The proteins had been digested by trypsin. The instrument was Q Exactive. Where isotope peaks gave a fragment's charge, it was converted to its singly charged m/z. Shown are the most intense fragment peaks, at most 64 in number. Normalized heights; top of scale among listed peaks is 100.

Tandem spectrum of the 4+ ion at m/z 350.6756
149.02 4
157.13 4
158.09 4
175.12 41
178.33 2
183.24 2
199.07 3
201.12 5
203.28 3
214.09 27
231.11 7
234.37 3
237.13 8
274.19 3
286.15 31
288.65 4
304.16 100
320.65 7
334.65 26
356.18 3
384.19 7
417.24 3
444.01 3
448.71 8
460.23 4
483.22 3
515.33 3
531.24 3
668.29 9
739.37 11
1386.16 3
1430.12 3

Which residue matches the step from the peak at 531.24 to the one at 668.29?
Gap: 137.05 | Match: histidine (H) | Residue mass: 137.06

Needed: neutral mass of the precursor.
1398.673 Da, found by subtracting 1.00728 from the m/z and multiplying the difference by 4.

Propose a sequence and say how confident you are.
FM(ox)HVHVESIER (confidence 0.98)

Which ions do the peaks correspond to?
158.09 -> y1-NH3, 175.12 -> y1, 201.12 -> SI internal, 231.11 -> b2-CH4SO, 237.13 -> HV internal, 286.15 -> y2-H2O, 304.16 -> y2, 334.65 -> b5 2+, 384.19 -> b6 2+, 417.24 -> y3, 448.71 -> b7 2+, 483.22 -> b8-H2O 2+, 531.24 -> b4, 668.29 -> b5